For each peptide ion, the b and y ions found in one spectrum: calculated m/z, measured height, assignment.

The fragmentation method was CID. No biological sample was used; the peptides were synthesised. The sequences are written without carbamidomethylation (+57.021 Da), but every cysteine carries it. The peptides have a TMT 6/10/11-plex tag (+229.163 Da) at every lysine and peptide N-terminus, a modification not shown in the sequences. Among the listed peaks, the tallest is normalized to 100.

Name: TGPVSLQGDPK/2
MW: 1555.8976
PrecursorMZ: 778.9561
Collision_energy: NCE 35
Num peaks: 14
331.218 2 b1
376.276 4 y1
473.328 100 y2
584.361 3 b4
585.340 1 y9²⁺
645.377 2 y4
671.393 2 b5
784.477 1 b6
886.520 1 y6
912.535 3 b7
973.552 2 y7
1084.584 88 b9
1169.673 1 y9
1226.694 2 y10

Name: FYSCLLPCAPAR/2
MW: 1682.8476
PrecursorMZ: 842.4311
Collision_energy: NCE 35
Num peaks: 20
343.209 6 y3
377.239 19 b1
414.246 4 y4
540.302 16 b2
574.277 4 y5
627.334 10 b3
654.315 11 y11²⁺
671.329 100 y6
784.413 28 y7
787.365 25 b4
897.497 14 y8
900.449 50 b5
1013.533 97 b6
1057.528 16 y9
1110.586 2 b7
1144.560 38 y10
1270.616 5 b8
1307.624 41 y11
1341.653 9 b9
1509.743 4 b11

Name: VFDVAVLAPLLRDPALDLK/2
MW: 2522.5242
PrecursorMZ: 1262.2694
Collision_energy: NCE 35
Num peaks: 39
376.276 5 y1
476.307 2 b2
489.360 38 y2
591.334 32 b3
604.387 7 y3
690.402 14 b4
717.471 3 y4
740.458 2 y11²⁺
761.440 23 b5
762.479 7 b12²⁺
775.977 3 y12²⁺
788.508 1 y5
819.993 10 b13²⁺
832.519 5 y13²⁺
860.508 28 b6
885.561 82 y6
904.038 3 b15²⁺
917.572 2 y15²⁺
960.580 2 b16²⁺
967.106 48 y16²⁺
973.592 25 b7
1000.588 5 y7
1018.093 29 b17²⁺
1024.620 2 y17²⁺
1044.629 27 b8
1074.635 4 b18²⁺
1098.154 5 y18²⁺
1156.689 4 y8
1269.773 1 y9
1479.910 38 y11
1523.951 5 b12
1550.947 23 y12
1638.978 100 b13
1664.031 19 y13
1763.099 7 y14
1807.068 2 b15
1834.136 8 y15
1920.152 5 b16
1933.205 10 y16

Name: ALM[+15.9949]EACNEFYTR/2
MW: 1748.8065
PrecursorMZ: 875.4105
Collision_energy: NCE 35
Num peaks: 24
276.167 2 y2
301.207 33 b1
414.291 58 b2
415.196 5 y6²⁺
439.230 9 y3
495.211 1 y7²⁺
561.327 16 b3
586.298 100 y4
668.768 5 y10²⁺
690.369 28 b4
715.341 11 y5
725.310 5 y11²⁺
761.406 20 b5
921.437 15 b6
989.415 26 y7
1035.480 10 b7
1060.452 67 y8
1164.523 56 b8
1189.494 36 y9
1311.591 16 b9
1336.530 21 y10
1449.614 27 y11
1474.654 7 b10
1575.702 21 b11

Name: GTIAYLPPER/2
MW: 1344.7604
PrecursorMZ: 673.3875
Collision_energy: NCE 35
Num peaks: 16
287.192 5 b1
387.711 1 y6²⁺
388.239 12 b2
401.214 3 y3
498.267 45 y4
501.323 17 b3
572.361 28 b4
611.351 13 y5
735.424 67 b5
774.414 18 y6
845.452 26 y7
848.508 100 b6
945.561 2 b7
958.536 15 y8
1059.583 6 y9
1171.656 14 b9